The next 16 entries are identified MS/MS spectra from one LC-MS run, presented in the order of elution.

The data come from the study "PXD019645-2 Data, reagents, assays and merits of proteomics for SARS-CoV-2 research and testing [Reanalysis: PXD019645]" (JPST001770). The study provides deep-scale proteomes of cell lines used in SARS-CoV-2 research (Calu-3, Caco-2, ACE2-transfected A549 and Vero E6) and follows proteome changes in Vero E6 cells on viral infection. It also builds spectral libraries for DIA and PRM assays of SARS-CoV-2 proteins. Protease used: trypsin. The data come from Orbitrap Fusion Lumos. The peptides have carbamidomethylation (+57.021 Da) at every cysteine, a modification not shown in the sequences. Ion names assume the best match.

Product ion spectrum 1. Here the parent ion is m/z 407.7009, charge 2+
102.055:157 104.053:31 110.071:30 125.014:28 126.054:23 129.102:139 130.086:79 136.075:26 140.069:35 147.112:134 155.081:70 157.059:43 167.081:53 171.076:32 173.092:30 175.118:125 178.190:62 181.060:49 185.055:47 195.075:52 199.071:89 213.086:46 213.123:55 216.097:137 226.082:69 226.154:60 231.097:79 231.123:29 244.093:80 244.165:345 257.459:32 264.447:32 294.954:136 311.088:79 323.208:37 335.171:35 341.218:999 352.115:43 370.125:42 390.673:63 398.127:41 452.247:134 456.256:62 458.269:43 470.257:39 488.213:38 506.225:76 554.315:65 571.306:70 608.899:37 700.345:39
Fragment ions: imm E at 102.055 | y1-18 at 129.102 | y1-17 at 130.086 | y1 at 147.112 | int(ET-18) at 213.086 | a2 at 216.097 | b2-18 at 226.082 | y2-18 at 226.154 | int(ET) at 231.097 | b2 at 244.093 | y2 at 244.165 | y3-18 at 323.208 | y3 at 341.218 | y4-18 at 452.247 | y4 at 470.257 | y5 at 571.306 | y6 at 700.345
Sequences that fit:
* NETEPPK: high

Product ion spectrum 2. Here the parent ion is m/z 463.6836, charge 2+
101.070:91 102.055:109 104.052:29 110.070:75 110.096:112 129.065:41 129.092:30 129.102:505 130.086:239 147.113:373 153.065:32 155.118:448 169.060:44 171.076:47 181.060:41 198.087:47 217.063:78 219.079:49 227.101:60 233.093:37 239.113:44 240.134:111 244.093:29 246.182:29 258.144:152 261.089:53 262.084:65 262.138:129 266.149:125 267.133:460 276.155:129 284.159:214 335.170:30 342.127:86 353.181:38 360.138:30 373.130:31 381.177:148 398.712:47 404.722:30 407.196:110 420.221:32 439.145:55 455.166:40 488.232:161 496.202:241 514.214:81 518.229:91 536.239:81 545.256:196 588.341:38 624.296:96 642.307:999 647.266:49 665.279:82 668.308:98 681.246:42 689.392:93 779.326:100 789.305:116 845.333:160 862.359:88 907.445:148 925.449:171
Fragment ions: imm E at 102.055 | imm M at 104.052 | y1-18 at 129.102 | y1-17 at 130.086 | y1 at 147.113 | b2-64 at 198.087 | y2-18 at 258.144 | b2 at 262.084 | y2 at 276.155 | y3 at 407.196 | precursor-17^2 at 455.166 | y4-18 at 518.229 | y4 at 536.239 | y5-18 at 647.266 | y5 at 665.279 | y6 at 779.326
Sequences that fit:
* M[+15.9949]NEEMEK: high

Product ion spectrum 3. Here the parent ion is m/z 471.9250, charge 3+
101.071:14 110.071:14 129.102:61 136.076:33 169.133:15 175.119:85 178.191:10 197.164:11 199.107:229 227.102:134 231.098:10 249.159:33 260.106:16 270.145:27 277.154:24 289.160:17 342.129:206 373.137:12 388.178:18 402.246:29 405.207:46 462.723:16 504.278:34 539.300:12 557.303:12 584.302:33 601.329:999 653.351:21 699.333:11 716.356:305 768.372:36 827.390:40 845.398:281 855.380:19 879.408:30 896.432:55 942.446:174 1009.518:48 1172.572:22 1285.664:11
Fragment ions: imm Q at 101.071 | imm H at 110.071 | imm Y at 136.076 | y1 at 175.119 | y2 at 289.160 | y3 at 402.246 | y4 at 539.300 | y5 at 653.351 | y6 at 768.372 | y7-17 at 879.408 | y7 at 896.432 | y8 at 1009.518 | y9 at 1172.572 | y10 at 1285.664
Sequences that fit:
* KLYLQDNHINR: fairly high

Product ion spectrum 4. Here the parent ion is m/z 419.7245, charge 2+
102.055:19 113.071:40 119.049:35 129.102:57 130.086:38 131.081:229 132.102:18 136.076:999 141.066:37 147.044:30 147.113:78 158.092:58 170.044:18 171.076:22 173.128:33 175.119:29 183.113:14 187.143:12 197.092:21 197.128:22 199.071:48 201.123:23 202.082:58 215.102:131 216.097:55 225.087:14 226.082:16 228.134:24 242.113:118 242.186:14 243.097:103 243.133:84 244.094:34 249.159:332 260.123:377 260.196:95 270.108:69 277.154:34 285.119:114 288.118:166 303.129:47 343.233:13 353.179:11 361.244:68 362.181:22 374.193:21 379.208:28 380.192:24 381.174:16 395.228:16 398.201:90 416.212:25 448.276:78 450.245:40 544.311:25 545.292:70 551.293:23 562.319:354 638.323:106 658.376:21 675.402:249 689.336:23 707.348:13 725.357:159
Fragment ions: y1-17 at 158.092 | a2 at 173.128 | y1 at 175.119 | b2-18 at 183.113 | b2 at 201.123 | y3-17 at 362.181 | y3 at 379.208 | y4 at 450.245 | y5 at 551.293 | y6 at 638.323 | y7-18 at 707.348 | y7 at 725.357
Sequences that fit:
* ISSTAFGR: fairly high

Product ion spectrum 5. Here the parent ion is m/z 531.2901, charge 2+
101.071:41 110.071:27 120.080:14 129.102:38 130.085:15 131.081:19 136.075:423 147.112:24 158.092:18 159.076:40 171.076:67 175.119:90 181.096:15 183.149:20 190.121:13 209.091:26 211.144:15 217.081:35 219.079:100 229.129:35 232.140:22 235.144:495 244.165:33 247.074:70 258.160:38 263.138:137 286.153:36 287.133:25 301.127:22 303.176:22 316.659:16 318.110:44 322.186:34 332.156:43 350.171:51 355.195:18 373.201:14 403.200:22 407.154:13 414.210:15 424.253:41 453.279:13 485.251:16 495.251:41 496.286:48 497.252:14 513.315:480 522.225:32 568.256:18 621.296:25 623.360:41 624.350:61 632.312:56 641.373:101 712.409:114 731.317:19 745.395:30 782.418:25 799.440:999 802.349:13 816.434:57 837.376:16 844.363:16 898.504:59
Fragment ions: imm Q at 101.071 | int(SA-28) at 131.081 | imm Y at 136.075 | y1-17 at 158.092 | int(SA) at 159.076 | y1 at 175.119 | int(PL-28) at 183.149 | int(PL) at 211.144 | y2 at 232.140 | a2 at 235.144 | b2 at 263.138 | y3-17 at 286.153 | int(SAQ) at 287.133 | y3 at 303.176 | b3-18 at 332.156 | b3 at 350.171 | b4-18 at 403.200 | y5-17 at 496.286 | y5 at 513.315 | y6-17 at 624.350 | y6 at 641.373 | y7 at 712.409 | y8-17 at 782.418 | y8 at 799.440 | y9 at 898.504
Sequences that fit:
* YVSAQPLAGR: high

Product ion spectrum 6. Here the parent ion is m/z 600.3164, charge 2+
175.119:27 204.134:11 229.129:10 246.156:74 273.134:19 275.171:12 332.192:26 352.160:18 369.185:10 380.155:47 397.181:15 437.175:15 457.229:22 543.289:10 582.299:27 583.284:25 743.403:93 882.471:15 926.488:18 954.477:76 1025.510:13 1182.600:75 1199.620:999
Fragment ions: y1 at 175.119 | y2-17 at 229.129 | y2 at 246.156 | a2 at 273.134 | b3 at 457.229 | y7 at 743.403 | y8-17 at 882.471 | a8 at 926.488 | b8 at 954.477 | b9 at 1025.510 | precursor at 1199.620
Sequences that fit:
* NWRPASLEAR: fairly high

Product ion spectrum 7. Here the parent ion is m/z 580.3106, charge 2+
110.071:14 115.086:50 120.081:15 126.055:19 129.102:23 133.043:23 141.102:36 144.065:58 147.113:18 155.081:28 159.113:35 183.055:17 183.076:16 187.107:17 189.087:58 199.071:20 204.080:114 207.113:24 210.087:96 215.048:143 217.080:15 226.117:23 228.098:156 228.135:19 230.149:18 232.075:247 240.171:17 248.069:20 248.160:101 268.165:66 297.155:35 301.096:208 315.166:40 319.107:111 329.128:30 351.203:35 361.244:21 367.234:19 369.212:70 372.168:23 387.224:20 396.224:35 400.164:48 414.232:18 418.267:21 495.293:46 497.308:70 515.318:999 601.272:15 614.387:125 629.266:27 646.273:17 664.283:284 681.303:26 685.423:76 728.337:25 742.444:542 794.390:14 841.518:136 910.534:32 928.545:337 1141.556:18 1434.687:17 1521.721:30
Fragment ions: y1-18 at 129.102 | imm C(cam) at 133.043 | y1 at 147.113 | int(PG) at 155.081 | int(SV-28) at 159.113 | int(SV) at 187.107 | a2 at 204.080 | int(VGA) at 228.135 | y2-18 at 230.149 | b2 at 232.075 | int(CS) at 248.069 | y2 at 248.160 | int(AVP) at 268.165 | b3-18 at 301.096 | int(SVGA) at 315.166 | b3 at 319.107 | y3 at 361.244 | int(VPGI) at 367.234 | int(PGIT) at 369.212 | b4-18 at 400.164 | y4 at 418.267 | y5-18 at 497.308 | y5 at 515.318 | y6 at 614.387 | y7 at 685.423 | y8 at 742.444 | y9 at 841.518 | y10-18 at 910.534 | y10 at 928.545
Sequences that fit:
* ACSVGAVPGITK: high

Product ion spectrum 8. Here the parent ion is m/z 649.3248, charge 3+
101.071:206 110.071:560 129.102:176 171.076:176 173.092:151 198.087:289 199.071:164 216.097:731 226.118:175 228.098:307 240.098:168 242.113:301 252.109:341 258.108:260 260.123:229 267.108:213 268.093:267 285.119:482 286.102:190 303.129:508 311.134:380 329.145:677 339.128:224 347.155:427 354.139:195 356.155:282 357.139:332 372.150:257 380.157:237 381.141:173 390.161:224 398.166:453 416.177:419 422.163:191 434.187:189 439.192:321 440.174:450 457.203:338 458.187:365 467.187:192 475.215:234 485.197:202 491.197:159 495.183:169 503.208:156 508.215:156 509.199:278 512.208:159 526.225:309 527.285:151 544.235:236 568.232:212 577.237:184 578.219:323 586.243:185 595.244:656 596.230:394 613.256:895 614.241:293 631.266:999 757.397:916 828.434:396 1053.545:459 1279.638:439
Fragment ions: imm Q at 101.071 | imm H at 110.071 | b2 at 252.109 | y6 at 757.397 | y7 at 828.434 | y9 at 1053.545 | y11 at 1279.638
Sequences that fit:
* HNWTKPEPQAPVAWER: fairly high

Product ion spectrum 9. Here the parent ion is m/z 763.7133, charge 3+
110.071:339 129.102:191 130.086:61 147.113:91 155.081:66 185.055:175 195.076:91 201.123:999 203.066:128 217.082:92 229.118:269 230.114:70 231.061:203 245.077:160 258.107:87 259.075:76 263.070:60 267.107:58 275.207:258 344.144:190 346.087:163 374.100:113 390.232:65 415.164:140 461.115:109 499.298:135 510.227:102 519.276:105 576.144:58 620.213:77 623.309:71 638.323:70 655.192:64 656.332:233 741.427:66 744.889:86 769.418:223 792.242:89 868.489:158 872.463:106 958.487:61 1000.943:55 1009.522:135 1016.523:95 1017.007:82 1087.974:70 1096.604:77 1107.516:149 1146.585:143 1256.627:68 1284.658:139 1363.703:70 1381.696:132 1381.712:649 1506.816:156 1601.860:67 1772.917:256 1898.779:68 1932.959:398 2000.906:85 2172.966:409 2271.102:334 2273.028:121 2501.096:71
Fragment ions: imm H at 110.071 | a2 at 230.114 | b2 at 258.107 | y4 at 499.298 | y6 at 741.427 | y12^2 at 744.889 | y7 at 872.463 | y8 at 1009.522 | y17^2 at 1016.523 | y9 at 1146.585 | y10-18 at 1256.627 | y13 at 1601.860 | y15 at 1772.917 | y16 at 1932.959
Sequences that fit:
* QEVCGNLTLQHHMLEPVQR: high

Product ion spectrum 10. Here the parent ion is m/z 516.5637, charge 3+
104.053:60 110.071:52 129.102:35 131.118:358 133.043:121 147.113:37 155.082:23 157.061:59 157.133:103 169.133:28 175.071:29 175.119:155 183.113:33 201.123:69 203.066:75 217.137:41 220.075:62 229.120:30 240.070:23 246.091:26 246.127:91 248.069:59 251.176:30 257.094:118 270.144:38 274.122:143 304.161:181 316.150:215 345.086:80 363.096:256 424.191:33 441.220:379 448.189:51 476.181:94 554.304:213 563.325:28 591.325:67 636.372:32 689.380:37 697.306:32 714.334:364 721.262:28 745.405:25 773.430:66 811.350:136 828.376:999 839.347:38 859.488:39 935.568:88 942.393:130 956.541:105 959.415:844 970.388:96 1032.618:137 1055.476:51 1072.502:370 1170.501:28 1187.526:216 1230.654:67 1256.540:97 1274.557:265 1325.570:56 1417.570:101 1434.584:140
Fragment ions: imm M at 104.053 | imm H at 110.071 | imm C(cam) at 133.043 | int(SD-28) at 175.071 | y1 at 175.119 | int(DL-28) at 201.123 | int(SD) at 203.066 | int(CS-28) at 220.075 | int(DL) at 229.120 | int(MN) at 246.091 | a2 at 246.127 | int(CS) at 248.069 | b2 at 274.122 | y2 at 304.161 | int(SDL) at 316.150 | int(CSD-18) at 345.086 | int(CSD) at 363.096 | y3-17 at 424.191 | y3 at 441.220 | a4 at 448.189 | b4 at 476.181 | y4 at 554.304 | y5-17 at 697.306 | y5 at 714.334 | y6-17 at 811.350 | y6 at 828.376 | y7-17 at 942.393 | y7 at 959.415 | y8-17 at 1055.476 | y8 at 1072.502 | y9-17 at 1170.501 | y9 at 1187.526 | y10-18 at 1256.540 | y10 at 1274.557 | y11-17 at 1417.570 | y11 at 1434.584
Sequences that fit:
* LCSDLMNCLHER: high

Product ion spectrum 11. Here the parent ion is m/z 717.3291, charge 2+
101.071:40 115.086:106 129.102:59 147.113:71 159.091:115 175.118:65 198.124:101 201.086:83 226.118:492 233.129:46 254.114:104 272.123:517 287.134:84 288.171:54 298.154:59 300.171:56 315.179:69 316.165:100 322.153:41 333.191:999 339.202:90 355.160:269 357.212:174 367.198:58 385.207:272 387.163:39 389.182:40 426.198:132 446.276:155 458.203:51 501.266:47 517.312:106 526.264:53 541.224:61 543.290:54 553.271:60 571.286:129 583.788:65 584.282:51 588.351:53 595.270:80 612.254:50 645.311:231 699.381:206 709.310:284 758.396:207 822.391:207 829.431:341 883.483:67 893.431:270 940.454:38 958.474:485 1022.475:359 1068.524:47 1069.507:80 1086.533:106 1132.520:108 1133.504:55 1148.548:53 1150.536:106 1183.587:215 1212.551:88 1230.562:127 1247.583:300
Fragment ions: imm Q at 101.071 | y1 at 175.118 | y2 at 322.153 | int(PQE) at 355.160 | int(PQEA) at 426.198 | b5 at 541.224 | y4 at 595.270 | b6 at 612.254 | y5-64 at 645.311 | y5 at 709.310 | y6-64 at 758.396 | y6 at 822.391 | y7-64 at 829.431 | y7 at 893.431 | y8-64 at 958.474 | y8 at 1022.475 | y9-64 at 1086.533 | y9-18 at 1132.520 | y9-17 at 1133.504 | y9 at 1150.536 | y10-64 at 1183.587 | y10-17 at 1230.562 | y10 at 1247.583
Sequences that fit:
* ADPQEAINCLM[+15.9949]R: high

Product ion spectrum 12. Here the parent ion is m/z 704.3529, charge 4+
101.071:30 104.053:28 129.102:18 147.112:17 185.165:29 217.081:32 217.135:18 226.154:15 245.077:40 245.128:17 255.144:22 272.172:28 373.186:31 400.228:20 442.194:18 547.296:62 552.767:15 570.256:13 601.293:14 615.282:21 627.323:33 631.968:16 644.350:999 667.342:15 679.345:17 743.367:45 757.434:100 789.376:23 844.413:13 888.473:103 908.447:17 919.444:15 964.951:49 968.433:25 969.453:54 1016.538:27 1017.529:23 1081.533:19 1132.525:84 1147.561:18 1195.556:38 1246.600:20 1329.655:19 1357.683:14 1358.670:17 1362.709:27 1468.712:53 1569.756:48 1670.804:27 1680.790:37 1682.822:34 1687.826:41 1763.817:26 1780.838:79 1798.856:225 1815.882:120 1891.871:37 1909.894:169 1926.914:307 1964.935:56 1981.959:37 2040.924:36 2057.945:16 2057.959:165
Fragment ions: imm Q at 101.071 | imm M at 104.053 | a2 at 217.081 | int(PF-28) at 217.135 | int(KP) at 226.154 | b2 at 245.077 | int(PF) at 245.128 | y2-17 at 255.144 | y2 at 272.172 | int(PFQ) at 373.186 | y3 at 400.228 | int(PDTQ) at 442.194 | y4 at 547.296 | y5-17 at 627.323 | y5 at 644.350 | int(PKPDTQ) at 667.342 | b11^2 at 679.345 | b6 at 743.367 | y6 at 757.434 | y7 at 888.473 | b8 at 969.453 | y8 at 1016.538 | b9 at 1132.525 | b11 at 1357.683 | b13 at 1569.756 | b14 at 1670.804 | b15-18 at 1780.838 | b15 at 1798.856 | b16-17 at 1909.894 | b16 at 1926.914 | b17-17 at 2040.924 | b17 at 2057.959
Sequences that fit:
* DEVDRKPEYPKPDTQQMIPFQPR: high

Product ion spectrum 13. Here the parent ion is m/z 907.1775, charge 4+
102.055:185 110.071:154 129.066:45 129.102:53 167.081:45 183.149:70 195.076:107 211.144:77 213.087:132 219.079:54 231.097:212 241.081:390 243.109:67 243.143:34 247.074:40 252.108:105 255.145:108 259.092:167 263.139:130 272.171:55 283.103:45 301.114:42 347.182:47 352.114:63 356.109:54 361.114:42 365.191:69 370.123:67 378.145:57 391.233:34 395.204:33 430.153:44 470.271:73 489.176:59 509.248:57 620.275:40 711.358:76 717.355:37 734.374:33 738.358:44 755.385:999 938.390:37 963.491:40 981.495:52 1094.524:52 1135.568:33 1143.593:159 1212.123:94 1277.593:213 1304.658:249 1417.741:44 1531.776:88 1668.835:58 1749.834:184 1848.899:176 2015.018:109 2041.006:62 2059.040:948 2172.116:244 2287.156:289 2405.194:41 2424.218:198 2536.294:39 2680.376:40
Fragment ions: a1 at 102.055 | imm H at 110.071 | int(LP-28) at 183.149 | int(LP) at 211.144 | a2 at 231.097 | b2-18 at 241.081 | int(HN) at 252.108 | y2-17 at 255.145 | b2 at 259.092 | y2 at 272.171 | int(DGQ) at 301.114 | int(IHN) at 365.191 | b3-18 at 370.123 | int(GSIH) at 395.204 | int(EDGQ) at 430.153 | y4 at 470.271 | y12^2 at 717.355 | y7-17 at 738.358 | y7 at 755.385 | y17^2 at 981.495 | y20^2 at 1143.593 | y21^2 at 1212.123 | y11 at 1277.593 | y15 at 1749.834 | y16 at 1848.899 | y18-18 at 2041.006 | y18 at 2059.040 | y19 at 2172.116 | y21-18 at 2405.194 | y22 at 2536.294 | y24 at 2680.376
Sequences that fit:
* EEEEDGQEGSIHNLPLVTSQRPFYDGPMPTPR: fairly high

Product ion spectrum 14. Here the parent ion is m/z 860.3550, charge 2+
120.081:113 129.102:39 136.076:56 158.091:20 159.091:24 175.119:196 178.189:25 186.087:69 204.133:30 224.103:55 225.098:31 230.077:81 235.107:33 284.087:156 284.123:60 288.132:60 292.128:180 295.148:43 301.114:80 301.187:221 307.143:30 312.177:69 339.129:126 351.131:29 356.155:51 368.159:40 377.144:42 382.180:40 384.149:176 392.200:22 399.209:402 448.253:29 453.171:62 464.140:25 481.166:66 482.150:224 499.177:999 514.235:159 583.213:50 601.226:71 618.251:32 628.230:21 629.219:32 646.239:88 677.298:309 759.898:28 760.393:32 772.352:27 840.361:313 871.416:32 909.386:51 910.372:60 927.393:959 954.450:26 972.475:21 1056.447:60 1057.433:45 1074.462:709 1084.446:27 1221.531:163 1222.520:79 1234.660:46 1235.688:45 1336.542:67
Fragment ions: imm F at 120.081 | imm Y at 136.076 | y1-17 at 158.091 | y1 at 175.119 | int(AN) at 186.087 | int(SH) at 225.098 | int(ND) at 230.077 | int(FS) at 235.107 | y2-17 at 295.148 | int(AND) at 301.114 | y2 at 312.177 | a4 at 356.155 | int(NDF) at 377.144 | y3-17 at 382.180 | b4 at 384.149 | y3 at 399.209 | b5-18 at 481.166 | b5-17 at 482.150 | b5 at 499.177 | y4 at 514.235 | a6 at 618.251 | b6-18 at 628.230 | b6-17 at 629.219 | b6 at 646.239 | y5 at 677.298 | y6 at 840.361 | y7-18 at 909.386 | y7-17 at 910.372 | y7 at 927.393 | y8-18 at 1056.447 | y8-17 at 1057.433 | y8 at 1074.462 | y9 at 1221.531
Sequences that fit:
* [-17.0265]-QSANDFFSYYDSHR: high

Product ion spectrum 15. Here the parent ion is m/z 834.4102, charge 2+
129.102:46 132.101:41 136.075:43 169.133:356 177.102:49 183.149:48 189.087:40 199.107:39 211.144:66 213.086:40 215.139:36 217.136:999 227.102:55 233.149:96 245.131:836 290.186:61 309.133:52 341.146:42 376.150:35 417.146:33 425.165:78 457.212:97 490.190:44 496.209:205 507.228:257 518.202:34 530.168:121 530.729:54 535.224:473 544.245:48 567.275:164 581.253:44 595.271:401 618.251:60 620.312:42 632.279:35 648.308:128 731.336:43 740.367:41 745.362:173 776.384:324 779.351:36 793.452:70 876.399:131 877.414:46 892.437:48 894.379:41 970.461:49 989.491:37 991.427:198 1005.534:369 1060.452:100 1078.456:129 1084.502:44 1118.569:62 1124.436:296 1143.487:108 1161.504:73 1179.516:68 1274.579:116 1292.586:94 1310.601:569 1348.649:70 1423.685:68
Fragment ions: y1 at 132.101 | y2-18 at 215.139 | a2 at 217.136 | y2 at 233.149 | b2 at 245.131 | int(NGH) at 309.133 | int(PEN) at 341.146 | int(PLMD) at 457.212 | int(PENGH) at 535.224 | int(PLMDS) at 544.245 | int(PENGHP) at 632.279 | y7 at 776.384 | b8 at 892.437 | y9 at 970.461 | b9 at 989.491 | y10 at 1084.502 | y12-18 at 1292.586 | y12 at 1310.601 | y13 at 1423.685
Sequences that fit:
* IMLPENGHPLMDSTL: high

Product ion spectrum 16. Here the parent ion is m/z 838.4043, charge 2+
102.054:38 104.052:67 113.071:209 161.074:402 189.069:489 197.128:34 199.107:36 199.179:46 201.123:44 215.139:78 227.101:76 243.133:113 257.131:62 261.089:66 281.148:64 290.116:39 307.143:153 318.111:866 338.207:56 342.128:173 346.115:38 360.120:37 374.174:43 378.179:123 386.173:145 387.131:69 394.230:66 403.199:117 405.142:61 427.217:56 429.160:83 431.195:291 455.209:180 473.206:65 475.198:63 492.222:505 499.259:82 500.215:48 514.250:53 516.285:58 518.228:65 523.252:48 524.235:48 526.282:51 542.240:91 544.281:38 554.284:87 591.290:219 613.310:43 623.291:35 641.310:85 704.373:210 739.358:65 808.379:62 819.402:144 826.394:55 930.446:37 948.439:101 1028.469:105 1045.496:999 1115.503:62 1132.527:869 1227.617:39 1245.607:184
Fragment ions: imm E at 102.054 | imm M at 104.052 | a2 at 161.074 | b2 at 189.069 | int(PE-28) at 199.107 | int(LS) at 201.123 | int(EL-28) at 215.139 | int(PE) at 227.101 | int(EL) at 243.133 | int(ME) at 261.089 | a3 at 290.116 | y2 at 307.143 | b3 at 318.111 | int(PED) at 342.128 | int(NAC) at 346.115 | int(MEL) at 374.174 | y3 at 378.179 | a4 at 403.199 | int(LSPE) at 427.217 | int(SPED) at 429.160 | b4 at 431.195 | int(PEDL) at 455.209 | y4-17 at 475.198 | y4 at 492.222 | y9-18^2 at 514.250 | a5 at 516.285 | y9^2 at 523.252 | b5 at 544.281 | int(PEDLV) at 554.284 | y5 at 591.290 | y6 at 704.373 | y7 at 819.402 | y8 at 948.439 | y9-17 at 1028.469 | y9 at 1045.496 | y10-17 at 1115.503 | y10 at 1132.527 | y11 at 1245.607
Sequences that fit:
* GMELLSPEDLVNACK: high